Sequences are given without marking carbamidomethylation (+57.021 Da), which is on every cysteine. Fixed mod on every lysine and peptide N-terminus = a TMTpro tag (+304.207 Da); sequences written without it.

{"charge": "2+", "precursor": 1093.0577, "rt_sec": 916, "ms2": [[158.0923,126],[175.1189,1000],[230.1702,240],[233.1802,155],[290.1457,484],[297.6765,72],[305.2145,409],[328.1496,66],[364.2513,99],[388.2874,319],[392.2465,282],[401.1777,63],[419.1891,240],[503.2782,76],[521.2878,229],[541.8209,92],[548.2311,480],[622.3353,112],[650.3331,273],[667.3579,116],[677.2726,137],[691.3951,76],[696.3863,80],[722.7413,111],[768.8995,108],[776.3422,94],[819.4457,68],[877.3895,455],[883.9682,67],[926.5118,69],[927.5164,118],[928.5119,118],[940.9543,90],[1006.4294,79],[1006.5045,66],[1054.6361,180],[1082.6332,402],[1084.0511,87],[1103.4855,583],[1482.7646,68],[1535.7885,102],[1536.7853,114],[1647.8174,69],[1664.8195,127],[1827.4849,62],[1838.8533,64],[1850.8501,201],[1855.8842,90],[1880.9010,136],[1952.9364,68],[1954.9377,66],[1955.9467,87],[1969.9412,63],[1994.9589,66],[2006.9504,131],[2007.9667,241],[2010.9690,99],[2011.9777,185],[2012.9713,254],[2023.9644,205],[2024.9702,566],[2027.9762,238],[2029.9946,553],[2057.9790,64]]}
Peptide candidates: {"SEEKPETVEEEDR": "99%"}
Mods: only the fixed ones | Elemental formula: C79[13C]14H151N19[15N]4O36 | Calculated monoisotopic mass: 2184.1043 Da | Matched intensity: 56% | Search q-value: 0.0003 | Protein match: Caytaxin (Atcay, Q1M168) | Precursor neutral mass: 2184.101 Da
Peaks accounted for:
175.1189 → y1
290.1457 → y2
419.1891 → y3
548.2311 → y4
677.2726 → y5
776.3422 → y6
877.3895 → y7
1006.4294 → y8
1103.4855 → y9
1535.7885 → y10
1664.8195 → y11
392.2465 → b1
521.2878 → b2
650.3331 → b3
1082.6332 → b4
819.4457 → b9++
883.9682 → b10++
158.0923 → y1-NH3
401.1777 → y3-H2O
503.2782 → b2-H2O
696.3863 → b7-H2O++
364.2513 → a1
622.3353 → a3
1054.6361 → a4
1084.0511 → p-H2O++
328.1496 → int(PET)
691.3951 → int(EEK)
305.2145 → whole tag
1536.7853 → y10 isotope

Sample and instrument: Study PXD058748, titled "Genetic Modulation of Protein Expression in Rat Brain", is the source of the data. organism=Rattus norvegicus. Recorded for this sample: material: whole brain. The protease used was trypsin. Spectra were recorded on Orbitrap Fusion using HCD fragmentation.